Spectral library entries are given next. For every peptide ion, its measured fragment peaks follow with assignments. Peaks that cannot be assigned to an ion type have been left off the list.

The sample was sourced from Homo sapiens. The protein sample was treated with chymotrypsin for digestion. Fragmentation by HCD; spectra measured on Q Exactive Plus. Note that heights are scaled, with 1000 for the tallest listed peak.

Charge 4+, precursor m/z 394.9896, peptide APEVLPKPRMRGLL
productMz = 102.055 rel_int = 15 annotation = imm. E
productMz = 132.102 rel_int = 34 annotation = y1
productMz = 141.102 rel_int = 95 annotation = a2
productMz = 169.097 rel_int = 34 annotation = b2
productMz = 185.165 rel_int = 41 annotation = internal-VL-CO
productMz = 199.108 rel_int = 268 annotation = internal-PE-CO
productMz = 201.124 rel_int = 93 annotation = internal-EV-CO
productMz = 211.108 rel_int = 13 annotation = internal-EV-H2O
productMz = 213.160 rel_int = 16 annotation = internal-VL
productMz = 226.155 rel_int = 83 annotation = internal-PK
productMz = 227.103 rel_int = 345 annotation = internal-PE
productMz = 229.119 rel_int = 66 annotation = internal-EV
productMz = 298.140 rel_int = 27 annotation = b3
productMz = 326.171 rel_int = 228 annotation = internal-PEV
productMz = 356.555 rel_int = 80 annotation = y9^3
productMz = 377.230 rel_int = 712 annotation = y13^4
productMz = 377.481 rel_int = 563 annotation = y13^4 M+1
productMz = 397.208 rel_int = 26 annotation = b4
productMz = 413.243 rel_int = 18 annotation = y7-NH3^2
productMz = 421.755 rel_int = 381 annotation = y7^2
productMz = 439.255 rel_int = 45 annotation = internal-PEVL
productMz = 470.289 rel_int = 24 annotation = y12^3
productMz = 477.288 rel_int = 18 annotation = y8-NH3^2
productMz = 485.803 rel_int = 79 annotation = y8^2
productMz = 502.637 rel_int = 390 annotation = y13^3
productMz = 525.815 rel_int = 72 annotation = y9-NH3^2
productMz = 534.329 rel_int = 1000 annotation = y9^2
productMz = 582.359 rel_int = 26 annotation = y10-NH3^2
productMz = 590.871 rel_int = 343 annotation = y10^2
productMz = 631.896 rel_int = 28 annotation = y11-NH3^2
productMz = 640.405 rel_int = 704 annotation = y11^2
productMz = 695.921 rel_int = 46 annotation = y12-H2O^2
productMz = 696.417 rel_int = 68 annotation = y12-NH3^2
productMz = 704.926 rel_int = 595 annotation = y12^2
productMz = 825.481 rel_int = 47 annotation = y7-NH3
Assignment confidence: secure, 99%

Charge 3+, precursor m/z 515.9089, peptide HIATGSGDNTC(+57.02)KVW
productMz = 110.072 rel_int = 1000 annotation = imm. H
productMz = 159.092 rel_int = 520 annotation = imm. W
productMz = 187.086 rel_int = 431 annotation = y1-H2O
productMz = 205.097 rel_int = 721 annotation = y1
productMz = 223.155 rel_int = 791 annotation = a2
productMz = 230.113 rel_int = 129 annotation = internal-ATG
productMz = 251.151 rel_int = 684 annotation = b2
productMz = 275.144 rel_int = 131 annotation = b6-H2O^2
productMz = 304.176 rel_int = 206 annotation = b3-H2O
productMz = 322.188 rel_int = 94 annotation = b3
productMz = 388.203 rel_int = 150 annotation = internal-C(+57.02)KV
productMz = 405.226 rel_int = 116 annotation = b4-H2O
productMz = 423.236 rel_int = 116 annotation = b4
productMz = 432.260 rel_int = 94 annotation = y3
productMz = 480.251 rel_int = 192 annotation = b5
productMz = 489.252 rel_int = 125 annotation = internal-TC(+57.02)KV
productMz = 549.282 rel_int = 97 annotation = b6-H2O
productMz = 567.285 rel_int = 152 annotation = b6
productMz = 592.293 rel_int = 131 annotation = y4
productMz = 606.306 rel_int = 90 annotation = b7-H2O
productMz = 739.333 rel_int = 196 annotation = b8
Assignment confidence: secure, 99%

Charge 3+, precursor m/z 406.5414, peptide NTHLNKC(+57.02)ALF
productMz = 110.071 rel_int = 212 annotation = imm. H
productMz = 120.081 rel_int = 1000 annotation = imm. F
productMz = 133.043 rel_int = 52 annotation = imm. C(cam)
productMz = 166.086 rel_int = 528 annotation = y1
productMz = 188.103 rel_int = 20 annotation = a2
productMz = 204.080 rel_int = 31 annotation = internal-C(+57.02)A-CO
productMz = 216.098 rel_int = 21 annotation = b2
productMz = 232.075 rel_int = 43 annotation = internal-C(+57.02)A
productMz = 239.113 rel_int = 87 annotation = internal-TH
productMz = 251.150 rel_int = 33 annotation = internal-HL
productMz = 279.170 rel_int = 27 annotation = y2
productMz = 335.146 rel_int = 19 annotation = b3-H2O
productMz = 345.159 rel_int = 24 annotation = internal-C(+57.02)AL
productMz = 353.158 rel_int = 31 annotation = b3
productMz = 434.713 rel_int = 23 annotation = b7^2
productMz = 461.220 rel_int = 20 annotation = b8-H2O^2
productMz = 461.712 rel_int = 28 annotation = b8-NH3^2
productMz = 466.235 rel_int = 54 annotation = b4
productMz = 470.228 rel_int = 24 annotation = b8^2
productMz = 473.253 rel_int = 20 annotation = internal-KC(+57.02)AL
productMz = 580.276 rel_int = 34 annotation = b5
productMz = 708.378 rel_int = 17 annotation = b6
Assignment confidence: secure, 99%

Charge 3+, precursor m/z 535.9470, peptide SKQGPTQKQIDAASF
productMz = 101.071 rel_int = 85 annotation = imm. Q
productMz = 120.081 rel_int = 957 annotation = imm. F
productMz = 159.076 rel_int = 56 annotation = internal-AS
productMz = 166.086 rel_int = 1000 annotation = y1
productMz = 187.071 rel_int = 48 annotation = internal-DA
productMz = 201.124 rel_int = 43 annotation = internal-ID-CO
productMz = 216.134 rel_int = 155 annotation = b2
productMz = 229.118 rel_int = 33 annotation = internal-ID
productMz = 235.104 rel_int = 83 annotation = y2-H2O
productMz = 253.118 rel_int = 453 annotation = y2
productMz = 300.154 rel_int = 37 annotation = internal-IDA
productMz = 306.145 rel_int = 36 annotation = y3-H2O
productMz = 326.182 rel_int = 43 annotation = b3-H2O
productMz = 344.193 rel_int = 88 annotation = b3
productMz = 492.268 rel_int = 73 annotation = b9^2
productMz = 529.941 rel_int = 50 annotation = p-H2O^3
productMz = 530.276 rel_int = 64 annotation = p-NH3^3
productMz = 548.807 rel_int = 49 annotation = b10^2
productMz = 599.313 rel_int = 40 annotation = b6
productMz = 606.319 rel_int = 81 annotation = b11^2
productMz = 632.831 rel_int = 36 annotation = b12-H2O^2
productMz = 641.839 rel_int = 133 annotation = b12^2
productMz = 668.352 rel_int = 40 annotation = b13-H2O^2
productMz = 677.362 rel_int = 108 annotation = b13^2
productMz = 712.359 rel_int = 30 annotation = b14-NH3^2
productMz = 720.876 rel_int = 46 annotation = b14^2
productMz = 727.370 rel_int = 42 annotation = b7
Assignment confidence: secure, 99%